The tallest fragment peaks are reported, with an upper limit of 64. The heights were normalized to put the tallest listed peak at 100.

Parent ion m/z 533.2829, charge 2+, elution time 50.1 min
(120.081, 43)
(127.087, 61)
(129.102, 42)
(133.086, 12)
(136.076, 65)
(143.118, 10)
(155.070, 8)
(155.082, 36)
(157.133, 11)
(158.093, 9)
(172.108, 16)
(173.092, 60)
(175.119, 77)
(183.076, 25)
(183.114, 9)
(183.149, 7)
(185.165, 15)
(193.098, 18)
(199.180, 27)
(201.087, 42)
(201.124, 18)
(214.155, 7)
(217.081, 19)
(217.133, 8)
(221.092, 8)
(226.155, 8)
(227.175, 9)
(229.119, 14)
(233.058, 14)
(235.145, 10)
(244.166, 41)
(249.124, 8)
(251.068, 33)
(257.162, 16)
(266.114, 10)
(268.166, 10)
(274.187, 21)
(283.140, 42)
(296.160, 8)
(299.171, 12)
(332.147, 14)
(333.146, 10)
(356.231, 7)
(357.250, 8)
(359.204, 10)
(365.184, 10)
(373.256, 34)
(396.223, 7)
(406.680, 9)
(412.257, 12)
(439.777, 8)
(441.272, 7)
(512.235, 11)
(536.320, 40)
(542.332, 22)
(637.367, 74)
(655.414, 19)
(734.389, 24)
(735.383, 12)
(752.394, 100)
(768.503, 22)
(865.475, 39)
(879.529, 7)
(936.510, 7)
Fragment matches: [(136.076, "immonium Y"), (158.093, "y1-NH3"), (173.092, "a2"), (175.119, "y1"), (183.076, "b2-H2O"), (201.087, "b2"), (201.124, "int. LD-CO"), (217.081, "int. DT"), (229.119, "int. LD"), (257.162, "y2-NH3"), (274.187, "y2"), (296.160, "b3-H2O"), (356.231, "y3-NH3"), (373.256, "y3"), (512.235, "b5-H2O"), (536.320, "y4"), (637.367, "y5"), (734.389, "y6-H2O"), (752.394, "y6"), (865.475, "y7"), (936.510, "y8")]
Call: EALDTYVVR (very strong, 99%)
Modified residues: none
Molecular formula: C47H76N12O16
Theoretical neutral mass: 1064.5502 Da
Mass error: +1.0 ppm
Explained intensity: 50%
Protein match: NOTCH2 protein (PTSG_01986, F2TZJ3)
Protein positions: 678-686
Measured neutral mass: 1064.551 Da
Order not fixed by the main ion series: none

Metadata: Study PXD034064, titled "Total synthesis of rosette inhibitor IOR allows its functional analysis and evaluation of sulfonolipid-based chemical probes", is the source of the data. Photoaffinity probe (7.5 µM) labelling with UV crosslinking, then click chemistry to biotin-TAMRA. Streptavidin enrichment with on-bead trypsin/Lys-C digestion, or in-gel digestion. Nano-LC on a 50 cm C18 column, DDA on Q Exactive Plus/HF. Proteins were cut into peptides with trypsin.